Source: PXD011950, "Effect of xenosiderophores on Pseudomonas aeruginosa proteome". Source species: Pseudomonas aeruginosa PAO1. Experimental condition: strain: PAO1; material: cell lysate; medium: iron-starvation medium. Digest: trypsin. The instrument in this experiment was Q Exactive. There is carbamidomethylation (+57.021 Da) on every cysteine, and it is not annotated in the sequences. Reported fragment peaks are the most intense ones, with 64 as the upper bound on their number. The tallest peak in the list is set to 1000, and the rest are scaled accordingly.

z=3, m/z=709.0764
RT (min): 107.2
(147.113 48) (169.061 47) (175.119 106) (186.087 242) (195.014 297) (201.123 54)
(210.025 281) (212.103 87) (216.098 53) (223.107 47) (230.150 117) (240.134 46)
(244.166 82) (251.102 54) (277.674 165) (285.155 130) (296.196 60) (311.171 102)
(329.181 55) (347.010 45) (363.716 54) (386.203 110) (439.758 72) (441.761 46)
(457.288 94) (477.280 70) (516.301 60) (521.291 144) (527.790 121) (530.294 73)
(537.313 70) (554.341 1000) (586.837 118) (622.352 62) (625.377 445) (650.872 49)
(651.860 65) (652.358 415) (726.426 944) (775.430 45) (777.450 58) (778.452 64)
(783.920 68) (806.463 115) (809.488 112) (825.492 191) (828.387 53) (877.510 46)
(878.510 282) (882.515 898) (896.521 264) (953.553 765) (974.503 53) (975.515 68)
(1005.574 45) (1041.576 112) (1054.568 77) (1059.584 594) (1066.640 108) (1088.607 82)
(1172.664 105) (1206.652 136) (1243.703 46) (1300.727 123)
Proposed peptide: ANVTKPVVSYIAGVTAPPGKR (confidence 99%)
Formula: C96H161N27O27; Calculated mass: 2124.2055 Da; Precursor mass error: +0.9 ppm; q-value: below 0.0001; Source protein: Succinate--CoA ligase [ADP-forming] subunit alpha (sucD, Q51567); Protein's organism: Pseudomonas aeruginosa; Order taken from the database: A1-N2, P6-V8, P18-K20
Assignments:
- 169.06: b2-NH3
- 175.12: y1
- 186.09: b2
- 201.12: int. VT
- 223.11: int. SY-CO
- 230.15: int. TK
- 251.10: int. SY
- 277.67: y5^2+
- 285.16: b3
- 296.20: int. PVV
- 329.18: int. AGVT
- 363.72: y7^2+
- 386.20: b4
- 439.76: b9-H2O^2+
- 441.76: y9^2+
- 457.29: y4
- 477.28: y10^2+
- 521.29: b10-H2O^2+
- 530.29: b10^2+
- 537.31: y5-NH3
- 554.34: y5
- 586.84: b11^2+
- 622.35: b12^2+
- 625.38: y6
- 650.87: b13^2+
- 726.43: y7
- 806.46: y16^2+
- 809.49: b8
- 825.49: y8
- 878.51: b9-H2O
- 882.52: y9
- 896.52: b9
- 953.55: y10
- 1041.58: b10-H2O
- 1059.58: b10
- 1066.64: y11
- 1172.66: b11
- 1243.70: b12
- 1300.73: b13